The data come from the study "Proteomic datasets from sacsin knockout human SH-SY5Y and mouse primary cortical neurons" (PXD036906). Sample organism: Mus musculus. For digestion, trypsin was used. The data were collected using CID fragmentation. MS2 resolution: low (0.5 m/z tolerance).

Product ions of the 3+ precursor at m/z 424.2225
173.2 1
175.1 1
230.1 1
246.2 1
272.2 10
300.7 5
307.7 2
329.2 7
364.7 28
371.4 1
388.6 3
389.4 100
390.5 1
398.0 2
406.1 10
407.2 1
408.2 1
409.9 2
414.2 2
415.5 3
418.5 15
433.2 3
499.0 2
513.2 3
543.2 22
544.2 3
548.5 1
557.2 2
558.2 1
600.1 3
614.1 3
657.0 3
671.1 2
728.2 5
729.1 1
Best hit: (tmt)-LAEAGGHC(cam)AR
Assignment confidence: confident
Competing matches: none
Calculated monoisotopic mass: 1269.6451 Da
Error: +0.5 ppm
Share of listed intensity explained: 40%
Backbone bonds with an ion: 5 of 9
Protein match: YjeF N-terminal domain-containing protein 3 (Yjefn3, F6W8I0)
Residues: 155-164
Ion assignments:
mz,ion
364.7,y7^2 or b6^2
543.2,y4 or b3
272.2,y4^2 or b3^2
406.1,y3
329.2,y6^2
300.7,y5^2
513.2,b8^2
657.0,y6
433.2,b7^2
614.1,b4
600.1,y5
671.1,b5
414.2,b2
407.2,y3+i